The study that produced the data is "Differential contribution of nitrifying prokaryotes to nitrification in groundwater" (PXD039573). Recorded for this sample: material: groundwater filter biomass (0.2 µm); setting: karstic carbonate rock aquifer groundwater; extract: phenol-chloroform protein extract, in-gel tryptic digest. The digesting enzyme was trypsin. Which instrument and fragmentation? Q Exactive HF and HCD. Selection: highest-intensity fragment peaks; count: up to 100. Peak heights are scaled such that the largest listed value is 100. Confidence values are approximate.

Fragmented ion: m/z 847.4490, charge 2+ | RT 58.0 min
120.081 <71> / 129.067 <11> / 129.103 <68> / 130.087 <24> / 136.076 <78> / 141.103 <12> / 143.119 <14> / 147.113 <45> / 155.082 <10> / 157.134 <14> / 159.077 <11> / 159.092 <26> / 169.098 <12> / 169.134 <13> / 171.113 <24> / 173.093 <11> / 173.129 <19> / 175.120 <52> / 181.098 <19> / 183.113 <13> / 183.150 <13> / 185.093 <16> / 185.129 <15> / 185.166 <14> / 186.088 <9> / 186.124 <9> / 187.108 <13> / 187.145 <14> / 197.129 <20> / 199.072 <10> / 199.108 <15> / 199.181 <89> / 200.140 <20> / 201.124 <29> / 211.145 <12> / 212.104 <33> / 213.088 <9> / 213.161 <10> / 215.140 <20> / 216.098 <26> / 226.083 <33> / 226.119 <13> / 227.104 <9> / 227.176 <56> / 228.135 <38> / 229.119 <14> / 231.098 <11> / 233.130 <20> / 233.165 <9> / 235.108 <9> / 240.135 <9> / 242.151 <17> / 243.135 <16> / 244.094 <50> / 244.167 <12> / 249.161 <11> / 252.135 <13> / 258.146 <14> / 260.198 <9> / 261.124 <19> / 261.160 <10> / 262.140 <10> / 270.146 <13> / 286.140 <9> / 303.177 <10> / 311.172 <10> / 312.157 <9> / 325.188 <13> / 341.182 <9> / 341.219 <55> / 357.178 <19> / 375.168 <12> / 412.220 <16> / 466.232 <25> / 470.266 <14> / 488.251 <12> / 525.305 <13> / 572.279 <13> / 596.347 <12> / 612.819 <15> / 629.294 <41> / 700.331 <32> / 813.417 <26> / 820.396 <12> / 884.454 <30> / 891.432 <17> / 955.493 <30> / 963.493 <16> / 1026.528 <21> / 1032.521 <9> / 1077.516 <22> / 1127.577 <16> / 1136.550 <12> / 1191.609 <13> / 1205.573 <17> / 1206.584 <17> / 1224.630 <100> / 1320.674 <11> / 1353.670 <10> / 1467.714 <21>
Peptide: IINEPTAAALAYGFN(deam)K
ID confidence: near certain
PTMs: deamidation on N15 | Chemical formula: C78H120N18O24 | Theoretical neutral mass: 1692.8723 Da | Matched intensity: 46% | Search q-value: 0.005 | Neutral mass: 1692.883 Da | Order taken from the database: G13-F14
Interpreted peaks:
- Imm-F, 120.081
- y1-H2O, 129.103
- y1-NH3, 130.087
- Imm-Y, 136.076
- y1, 147.113
- a2, 199.181
- b2, 227.176
- internal PTA-H2O, 252.135
- y2, 262.140
- internal PTA, 270.146
- internal PTAA, 341.182
- b3, 341.219
- internal INE, 357.178
- internal PTAAA, 412.220
- y4, 466.232
- b4, 470.266
- internal PTAAAL, 525.305
- y12²⁺, 612.819
- y5, 629.294
- y6, 700.331
- y7, 813.417
- y8, 884.454
- y9, 955.493
- y10, 1026.528
- y11, 1127.577
- y12, 1224.630
- y13, 1353.670
- y14, 1467.714